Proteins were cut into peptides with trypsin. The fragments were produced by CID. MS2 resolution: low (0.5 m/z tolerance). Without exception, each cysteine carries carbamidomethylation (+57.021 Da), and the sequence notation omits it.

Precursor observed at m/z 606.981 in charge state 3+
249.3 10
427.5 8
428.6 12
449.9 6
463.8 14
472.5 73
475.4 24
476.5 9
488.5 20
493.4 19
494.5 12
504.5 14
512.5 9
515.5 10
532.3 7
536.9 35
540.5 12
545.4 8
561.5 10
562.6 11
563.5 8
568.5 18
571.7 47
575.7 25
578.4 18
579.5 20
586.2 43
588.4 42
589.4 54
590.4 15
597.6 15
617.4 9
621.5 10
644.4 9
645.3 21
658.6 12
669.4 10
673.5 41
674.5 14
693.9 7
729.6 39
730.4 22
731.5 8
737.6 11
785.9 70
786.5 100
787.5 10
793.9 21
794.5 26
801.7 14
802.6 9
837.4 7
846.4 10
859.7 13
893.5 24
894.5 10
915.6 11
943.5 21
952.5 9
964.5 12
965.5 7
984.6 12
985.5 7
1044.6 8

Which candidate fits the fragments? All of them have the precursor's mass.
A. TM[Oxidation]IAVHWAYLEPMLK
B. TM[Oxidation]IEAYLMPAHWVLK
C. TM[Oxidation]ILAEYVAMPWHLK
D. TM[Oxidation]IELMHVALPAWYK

Option: A; peptide: TM[Oxidation]IAVHWAYLEPMLK.

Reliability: secure, 99%
Labelled peaks:
463.8 b8^2+
532.3 b5
545.4 b9^2+
575.7 y9^2+
617.4 y5
644.4 y10^2+
669.4 b6
693.9 y11^2+
729.6 y12^2+
785.9 y13^2+
859.7 y14^2+
893.5 y7
894.5 y7 isotope
964.5 y8
965.5 y8 isotope